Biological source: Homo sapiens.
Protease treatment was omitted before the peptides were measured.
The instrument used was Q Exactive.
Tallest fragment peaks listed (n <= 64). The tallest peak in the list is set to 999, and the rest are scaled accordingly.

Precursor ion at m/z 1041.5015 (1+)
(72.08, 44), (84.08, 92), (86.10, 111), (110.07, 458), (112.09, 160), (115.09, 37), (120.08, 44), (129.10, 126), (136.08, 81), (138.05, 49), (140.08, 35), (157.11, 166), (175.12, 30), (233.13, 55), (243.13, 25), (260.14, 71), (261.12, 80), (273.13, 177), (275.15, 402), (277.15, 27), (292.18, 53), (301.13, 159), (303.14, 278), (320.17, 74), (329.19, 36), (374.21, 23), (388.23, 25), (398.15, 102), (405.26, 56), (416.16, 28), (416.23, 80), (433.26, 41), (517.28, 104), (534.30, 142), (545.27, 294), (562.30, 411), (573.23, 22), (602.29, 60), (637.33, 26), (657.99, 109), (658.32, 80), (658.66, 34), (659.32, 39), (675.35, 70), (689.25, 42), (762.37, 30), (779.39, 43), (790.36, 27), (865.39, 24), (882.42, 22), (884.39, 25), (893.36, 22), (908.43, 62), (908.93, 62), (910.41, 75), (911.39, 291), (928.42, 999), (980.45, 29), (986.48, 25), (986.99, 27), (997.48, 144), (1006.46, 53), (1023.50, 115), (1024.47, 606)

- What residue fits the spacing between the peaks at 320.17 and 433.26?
  A difference of 113.09 is observed; it matches leucine or isoleucine (L/I), residue mass 113.08.

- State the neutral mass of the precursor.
  Using (m/z − 1.00728) × 1, the mass is 1040.494 Da.

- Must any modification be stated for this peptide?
  No, none to report.

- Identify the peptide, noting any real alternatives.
  - RYLEGTSCI (prob. 0.99)

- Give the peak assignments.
  immonium L/I (86.10) | immonium R-NH3 (112.09) | immonium Y (136.08) | a2 (292.18) | b2 (320.17) | a3 (405.26) | b3 (433.26) | a4 (534.30) | b4-NH3 (545.27) | b4 (562.30) | b5-NH3 (602.29) | b7-NH3 (790.36) | a8 (882.42) | b8 (910.41) | prec-H2O (1023.50) | prec-NH3 (1024.47)

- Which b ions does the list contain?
  b2, b3, b4 and b8.

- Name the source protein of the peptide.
  Epiplakin (EPPK1, P58107), residues 2218 to 2226.

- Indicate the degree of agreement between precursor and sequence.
  The theoretical m/z is 1041.5034, which gives an error of -1.8 ppm.